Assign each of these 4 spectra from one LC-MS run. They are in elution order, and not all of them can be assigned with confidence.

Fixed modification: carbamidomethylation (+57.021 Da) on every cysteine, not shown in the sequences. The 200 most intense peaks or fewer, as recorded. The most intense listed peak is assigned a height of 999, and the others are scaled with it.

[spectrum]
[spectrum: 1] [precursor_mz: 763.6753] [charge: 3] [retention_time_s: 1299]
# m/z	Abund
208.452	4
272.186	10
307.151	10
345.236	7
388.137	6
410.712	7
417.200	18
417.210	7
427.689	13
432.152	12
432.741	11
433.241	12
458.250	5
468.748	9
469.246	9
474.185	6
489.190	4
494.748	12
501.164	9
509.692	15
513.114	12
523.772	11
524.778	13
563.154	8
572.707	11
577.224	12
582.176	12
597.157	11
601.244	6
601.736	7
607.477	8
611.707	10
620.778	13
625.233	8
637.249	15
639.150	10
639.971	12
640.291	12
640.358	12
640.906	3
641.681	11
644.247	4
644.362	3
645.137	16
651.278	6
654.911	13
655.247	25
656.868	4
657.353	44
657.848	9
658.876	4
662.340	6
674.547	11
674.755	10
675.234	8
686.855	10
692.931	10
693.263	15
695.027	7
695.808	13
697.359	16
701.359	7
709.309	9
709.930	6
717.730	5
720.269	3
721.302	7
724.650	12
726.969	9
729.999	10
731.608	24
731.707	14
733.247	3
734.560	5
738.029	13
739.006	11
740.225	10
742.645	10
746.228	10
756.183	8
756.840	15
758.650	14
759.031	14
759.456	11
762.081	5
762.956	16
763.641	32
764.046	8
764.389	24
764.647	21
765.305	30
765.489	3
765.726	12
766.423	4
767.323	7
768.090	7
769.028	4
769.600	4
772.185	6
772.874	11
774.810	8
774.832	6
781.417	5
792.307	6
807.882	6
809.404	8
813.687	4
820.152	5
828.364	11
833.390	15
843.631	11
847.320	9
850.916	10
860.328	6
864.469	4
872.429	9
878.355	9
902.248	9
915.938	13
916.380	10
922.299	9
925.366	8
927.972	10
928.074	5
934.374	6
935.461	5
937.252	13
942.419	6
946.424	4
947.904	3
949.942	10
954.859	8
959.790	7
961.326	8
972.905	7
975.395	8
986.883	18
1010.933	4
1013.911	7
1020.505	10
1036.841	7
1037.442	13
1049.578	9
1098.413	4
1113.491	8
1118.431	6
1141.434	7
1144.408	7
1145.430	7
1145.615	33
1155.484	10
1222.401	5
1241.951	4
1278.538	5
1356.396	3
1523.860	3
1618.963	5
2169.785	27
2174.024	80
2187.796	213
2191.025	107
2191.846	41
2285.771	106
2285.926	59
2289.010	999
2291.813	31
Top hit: AERTS[+79.9663]PSS[+79.9663]PAPLPHQEATPR [very low, 35%] / AERTSPS[+79.9663]S[+79.9663]PAPLPHQEATPR [very low, 10%] / AERTS[+79.9663]PS[+79.9663]SPAPLPHQEATPR [very low, 5%]
The doubt is over which residue is modified.
Precursor neutral mass: 2288.004 Da
Identified fragments for the first candidate:
ion	m/z
parent	2289.010
y12(2+)	657.353
y10	1145.615
y9(2+)	524.778
b10(2+)	572.707
y16(2+)	916.380
b8-H3PO4	878.355
b5	625.233
b9-H3PO4	975.395
y7-H2O(2+)	410.712
b10	1144.408
y6	701.359
b7-NH3	792.307
y8	935.461

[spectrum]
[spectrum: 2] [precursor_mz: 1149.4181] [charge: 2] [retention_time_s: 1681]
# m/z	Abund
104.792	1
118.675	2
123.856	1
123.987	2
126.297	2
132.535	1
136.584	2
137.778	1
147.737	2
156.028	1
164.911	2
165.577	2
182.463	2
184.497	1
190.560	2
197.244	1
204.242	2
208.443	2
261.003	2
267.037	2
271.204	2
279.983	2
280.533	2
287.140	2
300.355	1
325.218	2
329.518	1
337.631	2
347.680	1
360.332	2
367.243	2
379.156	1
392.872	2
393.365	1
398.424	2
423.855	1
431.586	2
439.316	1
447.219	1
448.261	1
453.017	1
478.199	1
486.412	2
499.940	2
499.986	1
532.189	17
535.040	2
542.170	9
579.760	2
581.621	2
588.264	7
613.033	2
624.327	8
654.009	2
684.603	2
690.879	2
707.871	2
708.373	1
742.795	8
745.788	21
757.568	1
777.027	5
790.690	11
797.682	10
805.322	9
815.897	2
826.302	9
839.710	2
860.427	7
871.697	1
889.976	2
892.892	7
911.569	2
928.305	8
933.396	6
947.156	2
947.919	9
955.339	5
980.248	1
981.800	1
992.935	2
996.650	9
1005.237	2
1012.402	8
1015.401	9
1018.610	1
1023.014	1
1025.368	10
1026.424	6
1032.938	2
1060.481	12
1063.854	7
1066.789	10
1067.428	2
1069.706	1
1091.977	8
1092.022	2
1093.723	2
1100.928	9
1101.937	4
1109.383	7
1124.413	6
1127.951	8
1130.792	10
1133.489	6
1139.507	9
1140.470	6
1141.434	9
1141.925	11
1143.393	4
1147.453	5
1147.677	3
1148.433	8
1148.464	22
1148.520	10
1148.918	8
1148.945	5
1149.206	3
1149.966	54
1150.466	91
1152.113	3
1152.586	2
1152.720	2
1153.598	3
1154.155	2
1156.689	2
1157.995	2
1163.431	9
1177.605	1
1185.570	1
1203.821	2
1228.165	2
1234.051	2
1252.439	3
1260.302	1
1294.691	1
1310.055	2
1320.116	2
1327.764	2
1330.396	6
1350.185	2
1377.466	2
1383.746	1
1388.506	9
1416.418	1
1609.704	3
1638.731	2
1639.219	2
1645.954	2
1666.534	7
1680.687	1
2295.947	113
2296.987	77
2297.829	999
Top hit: MEQPFYHDDS[+79.9663]YTATGY[+79.9663]GR [very low, 15%] / MEQPFY[+79.9663]HDDSYTATGY[+79.9663]GR [very low, 10%] / MEQPFYHDDSY[+79.9663]TATGY[+79.9663]GR [very low, 10%] / MEQPFYHDDSYT[+79.9663]ATGY[+79.9663]GR [very low, 5%]
The doubt is over which residue is modified.
Precursor neutral mass: 2296.822 Da
Identified fragments for the first candidate:
ion	m/z
parent	2297.829
y4	532.189
b9	1163.431
y7	805.322
b7	933.396
y15(2+)	955.339

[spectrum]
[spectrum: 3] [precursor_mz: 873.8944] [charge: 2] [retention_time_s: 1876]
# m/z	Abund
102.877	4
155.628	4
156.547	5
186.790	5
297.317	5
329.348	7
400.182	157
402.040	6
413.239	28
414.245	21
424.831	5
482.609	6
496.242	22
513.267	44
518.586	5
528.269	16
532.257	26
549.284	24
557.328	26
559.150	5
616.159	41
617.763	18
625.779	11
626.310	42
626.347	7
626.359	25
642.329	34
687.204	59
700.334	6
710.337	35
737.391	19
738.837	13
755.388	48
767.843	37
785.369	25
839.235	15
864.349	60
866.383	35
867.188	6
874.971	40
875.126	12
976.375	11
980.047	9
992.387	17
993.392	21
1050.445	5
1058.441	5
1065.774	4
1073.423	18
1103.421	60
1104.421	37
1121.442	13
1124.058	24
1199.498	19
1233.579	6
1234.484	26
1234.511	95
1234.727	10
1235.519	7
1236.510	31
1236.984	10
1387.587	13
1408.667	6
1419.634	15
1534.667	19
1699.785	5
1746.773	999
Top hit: NVDAILEEY[+79.9663]ANCKK [high, 90%]
Modified residues: phosphorylation on Y9 | Elemental formula: C71H116N19O28PS | Theoretical neutral mass: 1745.7696 Da | Mass error: +2.7 ppm | Backbone bonds with an ion: 5 of 13 | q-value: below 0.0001 | Protein: Mortality factor 4-like protein 2 (MORF4L2, Q15014) | Residues: 154-167 | Precursor neutral mass: 1745.774 Da | Residues whose order the peaks leave open: N1-A4, E8-A10, N11-K14
Identified fragments:
ion	m/z
parent	1746.773
b4	400.182
y9	1234.511
y8-H2O	1103.421
b7	755.388
b5	513.267
y8-H2O M+1	1104.421
internal-DAIL	413.239
y4-NH3	532.257
b6	626.359
y4	549.284
b5-NH3	496.242
y7 M+1	993.392
b7-H2O	737.391
y9(2+)	617.763
y7	992.387
y8	1121.442
y9 M+1	1235.519

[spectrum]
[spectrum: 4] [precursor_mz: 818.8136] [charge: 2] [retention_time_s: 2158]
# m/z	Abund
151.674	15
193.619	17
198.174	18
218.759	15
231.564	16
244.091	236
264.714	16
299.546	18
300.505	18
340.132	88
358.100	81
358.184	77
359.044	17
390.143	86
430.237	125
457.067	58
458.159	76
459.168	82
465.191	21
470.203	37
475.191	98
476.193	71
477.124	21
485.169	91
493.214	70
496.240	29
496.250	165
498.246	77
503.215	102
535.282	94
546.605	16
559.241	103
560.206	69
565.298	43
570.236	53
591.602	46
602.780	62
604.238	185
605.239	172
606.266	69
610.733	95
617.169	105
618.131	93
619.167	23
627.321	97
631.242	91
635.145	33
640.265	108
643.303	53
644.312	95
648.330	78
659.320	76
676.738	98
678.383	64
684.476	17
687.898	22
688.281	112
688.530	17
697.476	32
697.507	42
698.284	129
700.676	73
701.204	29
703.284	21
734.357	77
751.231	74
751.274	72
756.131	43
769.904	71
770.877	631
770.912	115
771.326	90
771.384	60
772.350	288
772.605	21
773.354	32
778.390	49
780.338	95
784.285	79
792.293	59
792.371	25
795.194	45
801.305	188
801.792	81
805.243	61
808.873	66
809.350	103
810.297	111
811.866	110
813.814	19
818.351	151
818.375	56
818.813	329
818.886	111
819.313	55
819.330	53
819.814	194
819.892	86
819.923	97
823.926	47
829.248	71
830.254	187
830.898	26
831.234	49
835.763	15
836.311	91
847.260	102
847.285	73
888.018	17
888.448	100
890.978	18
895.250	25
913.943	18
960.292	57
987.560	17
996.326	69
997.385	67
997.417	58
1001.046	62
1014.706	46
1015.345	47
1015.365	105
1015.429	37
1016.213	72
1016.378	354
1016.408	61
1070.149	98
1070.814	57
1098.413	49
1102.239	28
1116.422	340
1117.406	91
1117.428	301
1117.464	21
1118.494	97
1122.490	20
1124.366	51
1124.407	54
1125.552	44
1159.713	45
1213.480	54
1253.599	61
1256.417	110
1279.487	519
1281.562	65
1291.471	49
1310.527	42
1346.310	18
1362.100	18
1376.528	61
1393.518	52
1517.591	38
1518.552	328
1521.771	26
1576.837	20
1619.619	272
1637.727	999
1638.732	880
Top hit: ENNYTY[+79.9663]EFDFSK [very high, 99%]
Modified residues: phosphorylation on Y6 | Elemental formula: C71H94N15O28P | Theoretical neutral mass: 1635.6130 Da | Mass error: -0.2 ppm | Backbone bonds with an ion: 8 of 11 | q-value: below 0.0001 | Protein: tRNA (guanine(37)-N(1))-methyltransferase (TRMT5, Q32P41) | Residues: 267-278 | Precursor neutral mass: 1635.613 Da | Residues whose order the peaks leave open: E1-N2, F10-K12
Identified fragments:
ion	m/z
y9	1279.487
y8	1116.422
parent(2+)	818.813
y8 M+1	1117.428
y6	772.350
b2	244.091
b5-H2O	604.238
y4	496.250
parent-NH3(2+)	810.297
b9	1256.417
y7	1015.365
b6-H2O	847.260
y9-H2O(2+)	631.242
b3-H2O	340.132
y7-H2O	997.385
y10-NH3	1376.528
parent(2+) M+1	819.313
y5	643.303
y10	1393.518
b8-NH3	1124.366
y8-H2O	1098.413
y6 M+1	773.354

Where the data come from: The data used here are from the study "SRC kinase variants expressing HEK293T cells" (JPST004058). Organism of origin: Homo sapiens. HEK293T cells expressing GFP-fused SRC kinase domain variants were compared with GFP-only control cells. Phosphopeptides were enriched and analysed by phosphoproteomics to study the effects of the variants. Conditions of this sample: strain: HEK293T; material: cell lysate; extract: TiO2 phosphopeptide enrichment. Protease: trypsin.